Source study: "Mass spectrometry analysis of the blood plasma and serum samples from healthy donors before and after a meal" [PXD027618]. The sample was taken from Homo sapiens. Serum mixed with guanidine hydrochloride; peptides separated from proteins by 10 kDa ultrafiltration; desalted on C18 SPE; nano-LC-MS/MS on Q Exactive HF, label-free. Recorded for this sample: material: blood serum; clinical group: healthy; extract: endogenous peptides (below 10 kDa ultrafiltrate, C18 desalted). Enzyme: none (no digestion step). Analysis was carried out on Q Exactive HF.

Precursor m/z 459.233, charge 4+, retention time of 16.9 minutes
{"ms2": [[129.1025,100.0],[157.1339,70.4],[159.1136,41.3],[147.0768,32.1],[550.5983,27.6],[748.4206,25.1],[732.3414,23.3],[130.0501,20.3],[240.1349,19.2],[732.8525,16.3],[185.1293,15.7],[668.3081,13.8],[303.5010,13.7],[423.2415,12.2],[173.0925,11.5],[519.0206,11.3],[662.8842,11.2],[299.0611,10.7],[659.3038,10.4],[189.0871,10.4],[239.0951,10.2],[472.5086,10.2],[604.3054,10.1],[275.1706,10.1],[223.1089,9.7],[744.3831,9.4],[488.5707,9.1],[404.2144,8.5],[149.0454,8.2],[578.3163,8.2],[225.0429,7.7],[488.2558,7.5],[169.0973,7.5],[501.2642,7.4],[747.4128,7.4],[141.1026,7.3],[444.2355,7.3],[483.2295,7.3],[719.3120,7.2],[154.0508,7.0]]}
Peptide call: ALSVKEETKEDAEEKQ, probability 99%
Modifications: none; Chemical formula: C76H128N20O32; Measured neutral mass: 1832.903 Da; Residues the ladder does not order: A1-L2, S3-V4, E6-E10, A12-E13
Marked peaks: y1 147.0768, y2 275.1706, y3 404.2144, y5 604.3054, y6 719.3120, y11++ 668.3081, y12++ 732.3414, y12+++ 488.5707, y14+++ 550.5983, b2 185.1293, y1-NH3 130.0501, y11-H2O++ 659.3038, a2 157.1339